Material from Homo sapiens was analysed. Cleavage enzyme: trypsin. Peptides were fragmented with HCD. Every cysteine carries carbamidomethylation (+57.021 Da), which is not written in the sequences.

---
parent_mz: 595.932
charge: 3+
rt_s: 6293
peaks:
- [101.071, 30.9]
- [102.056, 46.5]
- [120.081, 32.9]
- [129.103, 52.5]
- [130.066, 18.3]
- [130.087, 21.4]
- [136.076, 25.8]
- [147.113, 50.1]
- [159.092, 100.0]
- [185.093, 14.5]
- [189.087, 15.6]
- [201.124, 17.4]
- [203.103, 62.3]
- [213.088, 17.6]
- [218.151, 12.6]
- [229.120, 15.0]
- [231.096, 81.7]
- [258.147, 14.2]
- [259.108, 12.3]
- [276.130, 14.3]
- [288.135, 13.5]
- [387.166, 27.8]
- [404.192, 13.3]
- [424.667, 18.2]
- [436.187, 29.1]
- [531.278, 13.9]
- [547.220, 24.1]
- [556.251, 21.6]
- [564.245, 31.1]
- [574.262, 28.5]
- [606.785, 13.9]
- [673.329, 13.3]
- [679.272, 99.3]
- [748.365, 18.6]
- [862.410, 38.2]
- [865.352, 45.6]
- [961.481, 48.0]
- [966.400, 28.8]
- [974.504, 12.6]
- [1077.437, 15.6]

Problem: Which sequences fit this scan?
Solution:
* QFQSTVETWDQCEK: 99%

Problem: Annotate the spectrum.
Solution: 101.071 (a1), 102.056 (imm(E)), 120.081 (imm(F)), 129.103 (y1-H2O), 130.087 (y1-NH3), 147.113 (y1), 159.092 (imm(W)), 189.087 (internal-ST), 201.124 (internal-TV), 203.103 (internal-ET-CO), 213.088 (internal-ET-H2O), 229.120 (internal-VE), 231.096 (internal-ET), 258.147 (y2-H2O), 259.108 (b2-NH3), 288.135 (internal-TW), 387.166 (b3-NH3), 404.192 (b3), 424.667 (y6-NH3++), 436.187 (y3), 547.220 (y4-NH3), 564.245 (y4), 574.262 (b5-H2O), 673.329 (b6-H2O), 679.272 (y5), 865.352 (y6), 966.400 (y7), 1077.437 (y8-H2O)

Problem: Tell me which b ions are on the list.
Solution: b3.

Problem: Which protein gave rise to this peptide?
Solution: Nesprin-2 (SYNE2, Q8WXH0), residues 5804 to 5817.

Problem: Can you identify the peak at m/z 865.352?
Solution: The peak at m/z 865.352 is y6: the last 6 residues (WDQCEK), charge 1+.